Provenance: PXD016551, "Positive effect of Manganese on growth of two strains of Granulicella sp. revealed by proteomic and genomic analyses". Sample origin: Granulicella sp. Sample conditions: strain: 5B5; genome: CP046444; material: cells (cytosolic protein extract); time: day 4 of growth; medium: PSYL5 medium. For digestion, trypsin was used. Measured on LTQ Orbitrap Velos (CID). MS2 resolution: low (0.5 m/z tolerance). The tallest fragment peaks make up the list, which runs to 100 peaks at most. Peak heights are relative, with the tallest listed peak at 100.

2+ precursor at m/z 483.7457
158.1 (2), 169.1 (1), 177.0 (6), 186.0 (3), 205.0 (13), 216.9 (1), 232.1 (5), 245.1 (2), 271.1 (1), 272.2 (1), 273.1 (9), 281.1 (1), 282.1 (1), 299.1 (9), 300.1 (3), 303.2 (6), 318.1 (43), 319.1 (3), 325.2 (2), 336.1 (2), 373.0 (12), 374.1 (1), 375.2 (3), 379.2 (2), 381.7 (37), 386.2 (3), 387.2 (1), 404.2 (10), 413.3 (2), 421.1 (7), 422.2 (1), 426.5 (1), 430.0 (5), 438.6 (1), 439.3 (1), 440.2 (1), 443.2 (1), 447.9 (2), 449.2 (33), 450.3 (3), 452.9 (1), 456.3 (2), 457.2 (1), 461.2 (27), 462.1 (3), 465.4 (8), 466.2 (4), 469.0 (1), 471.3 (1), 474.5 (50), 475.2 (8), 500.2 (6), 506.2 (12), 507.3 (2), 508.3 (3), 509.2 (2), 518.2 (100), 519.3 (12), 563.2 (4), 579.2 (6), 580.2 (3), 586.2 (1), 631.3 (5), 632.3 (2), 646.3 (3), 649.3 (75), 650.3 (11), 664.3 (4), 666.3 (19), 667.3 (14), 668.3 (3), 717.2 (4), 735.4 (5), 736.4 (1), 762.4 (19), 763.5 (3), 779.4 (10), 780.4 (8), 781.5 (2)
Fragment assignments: 177.0 (a2) | 205.0 (b2) | 232.1 (y2) | 303.2 (y3) | 318.1 (b3) | 325.2 (y7^2) | 381.7 (y8^2) | 386.2 (y4-H2O) | 404.2 (y4) | 421.1 (a4) | 449.2 (b4) | 450.3 (b4 M+1) | 461.2 (y5) | 462.1 (y5 M+1) | 474.5 (p-H2O^2) | 500.2 (y6-H2O) | 506.2 (b5) | 507.3 (b5 M+1) | 518.2 (y6) | 519.3 (y6 M+1) | 563.2 (b6) | 631.3 (y7-H2O) | 646.3 (b7-H2O) | 649.3 (y7) | 650.3 (y7 M+1) | 664.3 (b7) | 717.2 (b8-H2O) | 735.4 (b8) | 736.4 (b8 M+1) | 762.4 (y8) | 763.5 (y8 M+1)
Sequence: GFLMGGTAGR
How sure: confident
Modifications: none
Molecular formula: C41H67N13O12S
Theoretical neutral mass: 965.4753 Da
Precursor error: +1.6 ppm
Cleavages seen: 7 of 9
Measured neutral mass: 965.477 Da